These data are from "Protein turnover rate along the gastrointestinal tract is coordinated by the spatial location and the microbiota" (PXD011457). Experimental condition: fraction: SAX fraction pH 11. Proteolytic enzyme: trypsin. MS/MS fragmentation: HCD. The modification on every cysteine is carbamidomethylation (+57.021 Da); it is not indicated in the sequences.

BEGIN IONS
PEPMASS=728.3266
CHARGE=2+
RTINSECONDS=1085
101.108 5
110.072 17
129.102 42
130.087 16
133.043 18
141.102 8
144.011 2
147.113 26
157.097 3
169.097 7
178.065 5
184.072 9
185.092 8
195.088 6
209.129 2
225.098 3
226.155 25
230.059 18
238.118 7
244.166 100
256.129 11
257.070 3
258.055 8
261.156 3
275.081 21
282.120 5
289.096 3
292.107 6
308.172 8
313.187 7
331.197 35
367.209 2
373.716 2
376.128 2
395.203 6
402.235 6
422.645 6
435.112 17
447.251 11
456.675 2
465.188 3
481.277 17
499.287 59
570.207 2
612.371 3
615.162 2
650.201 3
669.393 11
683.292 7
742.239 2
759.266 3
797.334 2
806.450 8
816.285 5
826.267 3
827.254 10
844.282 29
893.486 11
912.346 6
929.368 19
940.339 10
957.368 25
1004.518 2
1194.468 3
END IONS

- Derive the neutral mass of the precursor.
  Using (m/z − 1.00728) × 2, the mass is 1454.639 Da.

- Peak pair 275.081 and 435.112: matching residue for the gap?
  Here the gap is 160.031, a match for cysteine (C) with carbamidomethylation with its residue mass of 160.031.

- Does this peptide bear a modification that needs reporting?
  None.

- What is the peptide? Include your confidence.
  CNCQSHGIPASPK - 99%

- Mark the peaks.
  [(101.108, "imm(K)"), (110.072, "imm(H)"), (129.102, "y1-H2O"), (130.087, "y1-NH3"), (133.043, "a1"), (141.102, "internal-PA-CO"), (147.113, "y1"), (157.097, "internal-SP-CO"), (169.097, "internal-PA"), (185.092, "internal-SP"), (195.088, "internal-HG"), (225.098, "internal-SH"), (226.155, "y2-H2O"), (238.118, "internal-PAS-H2O"), (244.166, "y2"), (256.129, "internal-PAS"), (257.070, "b2-H2O"), (258.055, "b2-NH3"), (275.081, "b2"), (282.120, "internal-SHG"), (289.096, "internal-CQ"), (308.172, "internal-HGI"), (313.187, "y3-H2O"), (331.197, "y3"), (376.128, "internal-CQS"), (395.203, "internal-SHGI"), (402.235, "y4"), (422.645, "b7++"), (435.112, "b3"), (447.251, "y9++"), (481.277, "y5-H2O"), (499.287, "y5"), (612.371, "y6"), (650.201, "b5"), (669.393, "y7"), (806.450, "y8"), (816.285, "a7"), (826.267, "b7-H2O"), (827.254, "b7-NH3"), (844.282, "b7"), (893.486, "y9"), (929.368, "a8"), (940.339, "b8-NH3"), (957.368, "b8"), (1004.518, "y10-NH3"), (1194.468, "b11-H2O")]

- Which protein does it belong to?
  Integrin beta-1 (Itgb1, P09055), residues 464 to 476.

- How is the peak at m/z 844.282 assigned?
  m/z 844.282 is identified as b7, representing the first 7 residues (CNCQSHG), charge 1+.